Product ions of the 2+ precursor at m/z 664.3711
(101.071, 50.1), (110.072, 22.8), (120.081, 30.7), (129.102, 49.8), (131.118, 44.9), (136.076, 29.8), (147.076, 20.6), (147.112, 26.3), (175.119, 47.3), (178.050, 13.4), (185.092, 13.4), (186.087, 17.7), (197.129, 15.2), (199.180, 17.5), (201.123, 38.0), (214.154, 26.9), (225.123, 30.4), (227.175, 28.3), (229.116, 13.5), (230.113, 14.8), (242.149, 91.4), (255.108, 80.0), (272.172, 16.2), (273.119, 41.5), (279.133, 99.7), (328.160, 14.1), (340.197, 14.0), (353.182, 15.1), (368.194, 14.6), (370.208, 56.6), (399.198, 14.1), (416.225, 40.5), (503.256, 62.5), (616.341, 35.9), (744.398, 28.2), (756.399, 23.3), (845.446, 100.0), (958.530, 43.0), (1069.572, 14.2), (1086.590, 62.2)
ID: LQQITQISPSGR
How sure: 99%
Next best: n/a
Explained intensity: 54%
Backbone bonds with an ion: 8 of 11
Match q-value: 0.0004
Protein's organism: Drosophila melanogaster
Order taken from the database: L1-Q2, P9-G11
Matched peaks:
101.071: imm(Q)
175.119: y1
185.092: int SP
201.123: int IS
214.154: a2
225.123: b2-NH3
230.113: int TQ
242.149: b2
353.182: b3-NH3
370.208: b3
399.198: y4-NH3
416.225: y4
503.256: y5
616.341: y6
744.398: y7
845.446: y8
958.530: y9
1086.590: y10

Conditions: Derived from Drosophila melanogaster. Protein digestion was performed with trypsin. Acquisition details: instrument Q Exactive, fragmentation HCD.